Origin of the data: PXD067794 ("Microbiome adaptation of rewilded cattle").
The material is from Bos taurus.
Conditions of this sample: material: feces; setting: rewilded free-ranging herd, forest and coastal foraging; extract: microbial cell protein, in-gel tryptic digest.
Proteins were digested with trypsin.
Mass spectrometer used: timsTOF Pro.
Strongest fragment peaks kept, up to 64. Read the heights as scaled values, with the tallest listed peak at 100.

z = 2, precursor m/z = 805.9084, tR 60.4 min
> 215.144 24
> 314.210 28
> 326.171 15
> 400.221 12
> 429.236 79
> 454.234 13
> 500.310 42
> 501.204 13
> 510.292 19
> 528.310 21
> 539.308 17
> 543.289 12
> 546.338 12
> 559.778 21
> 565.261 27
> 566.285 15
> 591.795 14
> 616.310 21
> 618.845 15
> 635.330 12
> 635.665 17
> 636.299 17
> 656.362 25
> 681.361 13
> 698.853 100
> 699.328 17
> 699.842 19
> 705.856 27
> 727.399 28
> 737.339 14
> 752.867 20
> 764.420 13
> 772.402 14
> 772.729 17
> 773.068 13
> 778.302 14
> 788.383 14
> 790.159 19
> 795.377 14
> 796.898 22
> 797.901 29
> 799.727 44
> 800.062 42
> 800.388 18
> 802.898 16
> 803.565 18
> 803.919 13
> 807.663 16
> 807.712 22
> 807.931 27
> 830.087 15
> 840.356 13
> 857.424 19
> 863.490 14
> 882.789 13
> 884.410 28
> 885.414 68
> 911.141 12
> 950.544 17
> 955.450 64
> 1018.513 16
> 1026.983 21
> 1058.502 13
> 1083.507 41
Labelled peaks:
565.261: y4
636.299: y5 +A
737.339: y6 +T
884.410: y7 +F
955.450: y8 +A
1083.507: y9 +Q
591.795: y10^2+ +V
698.853: y12^2+ +VD
314.210: b3 +TIV
429.236: b4 +D
528.310: b5 +V
656.362: b6 +Q
727.399: b7 +A
510.292: b5-H2O
857.424: b8-NH3
500.310: a5
796.898: precursor-H2O^2+
Sequence: TIVDVQAFTASW[+15.9949]EK (prob. 0.70)
Neutral mass: 1609.802 Da